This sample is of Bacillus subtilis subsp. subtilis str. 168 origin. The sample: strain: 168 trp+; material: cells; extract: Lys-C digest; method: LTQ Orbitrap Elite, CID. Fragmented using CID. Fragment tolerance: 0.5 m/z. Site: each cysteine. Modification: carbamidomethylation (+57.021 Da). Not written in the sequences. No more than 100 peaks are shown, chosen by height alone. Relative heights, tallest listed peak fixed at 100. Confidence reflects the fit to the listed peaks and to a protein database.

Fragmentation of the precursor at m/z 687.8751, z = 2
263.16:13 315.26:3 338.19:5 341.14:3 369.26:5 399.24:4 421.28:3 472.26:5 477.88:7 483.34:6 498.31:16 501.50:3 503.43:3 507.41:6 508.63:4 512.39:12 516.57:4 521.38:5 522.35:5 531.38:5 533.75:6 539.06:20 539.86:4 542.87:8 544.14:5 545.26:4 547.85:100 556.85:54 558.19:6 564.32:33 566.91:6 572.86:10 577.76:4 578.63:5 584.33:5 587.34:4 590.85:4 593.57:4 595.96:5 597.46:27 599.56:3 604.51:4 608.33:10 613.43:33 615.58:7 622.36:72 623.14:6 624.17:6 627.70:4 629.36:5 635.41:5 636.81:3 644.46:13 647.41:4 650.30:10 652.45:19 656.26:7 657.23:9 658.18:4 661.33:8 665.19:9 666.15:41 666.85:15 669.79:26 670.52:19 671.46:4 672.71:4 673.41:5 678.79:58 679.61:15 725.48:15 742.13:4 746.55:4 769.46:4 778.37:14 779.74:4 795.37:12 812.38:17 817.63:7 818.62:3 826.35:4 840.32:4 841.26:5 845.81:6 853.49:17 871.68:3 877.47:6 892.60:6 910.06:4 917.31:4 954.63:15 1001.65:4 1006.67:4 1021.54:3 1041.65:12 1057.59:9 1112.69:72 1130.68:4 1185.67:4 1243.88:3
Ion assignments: 622.36 = b11++; 1112.69 = b10; 678.79 = precursor-H2O++; 556.85 = b10++; 597.46 = b5; 853.49 = b7; 498.31 = b4; 954.63 = b8; 725.48 = b6; 778.37 = y7; 263.16 = y2; 1041.65 = b9; 650.30 = y6; 877.47 = y8; 369.26 = b3; 522.35 = y5; 421.28 = y4
Match: RLVEVQQTSAML (firm, 99%)
Modified residues: none
Precursor mass error: +1.4 ppm
Backbone bonds with an ion: 9 of 11
Protein match: Dihydrolipoyllysine-residue succinyltransferase component of 2-oxoglutarate dehydrogenase complex (odhB, P16263)
Location: 202-213
Protein's organism: Bacillus subtilis
Cleavage: one end was not made by the enzyme